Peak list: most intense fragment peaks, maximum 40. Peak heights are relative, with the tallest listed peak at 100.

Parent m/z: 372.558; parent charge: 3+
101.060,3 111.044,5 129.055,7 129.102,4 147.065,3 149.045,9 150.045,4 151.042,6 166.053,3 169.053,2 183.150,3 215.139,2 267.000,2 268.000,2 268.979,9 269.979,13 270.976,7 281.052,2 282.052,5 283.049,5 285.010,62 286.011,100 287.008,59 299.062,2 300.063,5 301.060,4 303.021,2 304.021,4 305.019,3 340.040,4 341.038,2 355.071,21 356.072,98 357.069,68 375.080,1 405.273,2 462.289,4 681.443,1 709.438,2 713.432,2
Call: KPIQRTILM(ox) [60%]
Peak identities: 166.053 = y1, 215.139 = y2-CH4SO, 713.432 = y6-CH4SO

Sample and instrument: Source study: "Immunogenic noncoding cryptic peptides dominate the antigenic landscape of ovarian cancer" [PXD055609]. Sample from Homo sapiens. Tumor tissue or ascites cells lysed in detergent buffer, precleared on Protein A-Sepharose, HLA class I-peptide complexes immunoaffinity-enriched, peptides eluted with 1% TFA and C18 stage-tip purified; LC-MS/MS on Orbitrap Eclipse, searched against RNA-seq-derived noncoding database. Experimental condition: clinical group: metastatic ovarian cancer; extract: HLA class I immunopeptidome. Enzyme: none (no digestion step). Instrument: Orbitrap Eclipse, HCD.